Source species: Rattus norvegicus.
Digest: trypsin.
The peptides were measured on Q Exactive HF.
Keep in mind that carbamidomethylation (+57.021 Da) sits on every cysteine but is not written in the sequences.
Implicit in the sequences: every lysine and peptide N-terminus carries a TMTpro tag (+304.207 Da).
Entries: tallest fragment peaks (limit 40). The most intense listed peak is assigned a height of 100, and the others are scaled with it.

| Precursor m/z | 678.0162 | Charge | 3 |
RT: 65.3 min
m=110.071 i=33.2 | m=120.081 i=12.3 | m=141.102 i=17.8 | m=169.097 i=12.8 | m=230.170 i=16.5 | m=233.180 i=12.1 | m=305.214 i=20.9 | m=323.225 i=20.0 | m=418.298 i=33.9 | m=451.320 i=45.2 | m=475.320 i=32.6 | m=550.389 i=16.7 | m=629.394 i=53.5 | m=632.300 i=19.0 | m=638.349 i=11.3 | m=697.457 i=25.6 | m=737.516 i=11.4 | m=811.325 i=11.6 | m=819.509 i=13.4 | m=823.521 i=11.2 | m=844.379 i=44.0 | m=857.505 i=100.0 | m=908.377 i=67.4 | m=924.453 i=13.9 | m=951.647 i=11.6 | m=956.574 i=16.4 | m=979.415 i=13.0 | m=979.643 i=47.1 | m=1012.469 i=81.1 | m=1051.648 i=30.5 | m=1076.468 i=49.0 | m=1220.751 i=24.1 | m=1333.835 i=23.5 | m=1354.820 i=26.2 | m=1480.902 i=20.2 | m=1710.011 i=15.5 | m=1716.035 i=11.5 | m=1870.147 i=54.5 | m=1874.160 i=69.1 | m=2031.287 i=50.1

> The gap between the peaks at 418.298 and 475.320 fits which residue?
The gap is 57.022, which matches glycine (G), residue mass 57.021.

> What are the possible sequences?
1) IGPGIDVPAPDM(ox)STGER, 0.98

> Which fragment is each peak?
- 305.214: intact tag
- 418.298: b1
- 475.320: b2
- 629.394: b4
- 632.300: y6-CH4SO
- 811.325: y7
- 844.379: y8-CH4SO
- 857.505: b6
- 908.377: y8
- 956.574: b7
- 979.415: y9
- 1012.469: y10-CH4SO
- 1076.468: y10

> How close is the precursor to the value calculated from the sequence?
Since the calculated m/z is 678.0162, the error works out to 0.0 ppm.

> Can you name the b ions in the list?
b1, b2, b4, b6 and b7.